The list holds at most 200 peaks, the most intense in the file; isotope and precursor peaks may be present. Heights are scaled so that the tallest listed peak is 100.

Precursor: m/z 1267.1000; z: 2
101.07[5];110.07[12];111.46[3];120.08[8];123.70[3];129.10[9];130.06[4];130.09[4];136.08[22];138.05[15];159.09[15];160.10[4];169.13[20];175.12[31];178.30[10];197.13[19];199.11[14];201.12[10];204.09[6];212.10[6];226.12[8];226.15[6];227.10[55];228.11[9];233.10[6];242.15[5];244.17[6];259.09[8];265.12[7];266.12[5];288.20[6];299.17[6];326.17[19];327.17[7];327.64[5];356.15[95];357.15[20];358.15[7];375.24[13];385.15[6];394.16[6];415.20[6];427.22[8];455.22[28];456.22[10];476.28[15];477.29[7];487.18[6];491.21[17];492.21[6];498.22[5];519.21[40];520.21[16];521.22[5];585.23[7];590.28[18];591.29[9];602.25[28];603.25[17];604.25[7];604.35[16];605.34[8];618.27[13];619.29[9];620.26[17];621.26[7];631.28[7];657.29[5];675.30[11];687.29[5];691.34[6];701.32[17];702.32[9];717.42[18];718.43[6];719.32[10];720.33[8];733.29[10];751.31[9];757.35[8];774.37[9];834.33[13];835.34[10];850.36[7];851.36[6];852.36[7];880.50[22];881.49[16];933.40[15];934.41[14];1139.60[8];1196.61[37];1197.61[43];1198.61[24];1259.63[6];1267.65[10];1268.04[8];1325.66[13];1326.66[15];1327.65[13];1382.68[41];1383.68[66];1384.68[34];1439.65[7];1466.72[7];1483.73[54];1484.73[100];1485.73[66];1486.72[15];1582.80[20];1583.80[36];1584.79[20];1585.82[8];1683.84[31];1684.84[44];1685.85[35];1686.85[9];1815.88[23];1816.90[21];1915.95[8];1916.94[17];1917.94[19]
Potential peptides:
  VPEEYTMTVTGEGC(cam)VYLQTSLR: 0.99
Precursor mass error: -0.9 ppm
Share of listed intensity explained: 61%
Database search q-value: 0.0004
Organism: Zalophus californianus
Measured neutral mass: 2532.185 Da
Order not fixed by the main ion series: V1-P2, C14-V15
Peak identities: 101.07 [imm Q], 136.08 [imm Y], 169.13 [a(2)], 175.12 [y(1)], 197.13 [b(2)], 288.20 [y(2)], 326.17 [b(3)], 356.15 [PEE internal], 357.15 [PEE internal 13C], 375.24 [y(3)], 394.16 [EYT internal], 427.22 [a(4)], 455.22 [b(4)], 456.22 [b(4) 13C], 476.28 [y(4)], 477.29 [y(4) 13C], 519.21 [PEEY internal], 520.21 [PEEY internal 13C], 590.28 [a(5)], 591.29 [a(5) 13C], 604.35 [y(5)], 605.34 [y(5) 13C], 618.27 [b(5)], 620.26 [PEEYT internal], 621.26 [PEEYT internal 13C], 691.34 [a(6)], 701.32 [b(6)-H2O], 702.32 [b(6)-H2O 13C], 717.42 [y(6)], 718.43 [y(6) 13C], 719.32 [b(6)], 850.36 [b(7)], 851.36 [b(7) 13C], 880.50 [y(7)], 881.49 [y(7) 13C], 933.40 [b(8)-H2O], 934.41 [b(8)-H2O 13C], 1139.60 [y(9)], 1196.61 [y(10)], 1197.61 [y(10) 13C], 1198.61 [y(10) 13C2], 1325.66 [y(11)], 1326.66 [y(11) 13C], 1382.68 [y(12)], 1383.68 [y(12) 13C], 1384.68 [y(12) 13C2], 1466.72 [y(13)-NH3], 1483.73 [y(13)], 1582.80 [y(14)], 1583.80 [y(14) 13C], 1584.79 [y(14) 13C2], 1683.84 [y(15)], 1684.84 [y(15) 13C], 1685.85 [y(15) 13C2], 1686.85 [y(15) 13C3], 1915.95 [y(17)], 1916.94 [y(17) 13C], 1917.94 [y(17) 13C2]

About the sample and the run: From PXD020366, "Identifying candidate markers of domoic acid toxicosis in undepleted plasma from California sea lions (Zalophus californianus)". Source organism: Zalophus californianus. Experimental condition: material: plasma, undepleted. Digest: trypsin. The instrument in this experiment was Orbitrap Fusion Lumos.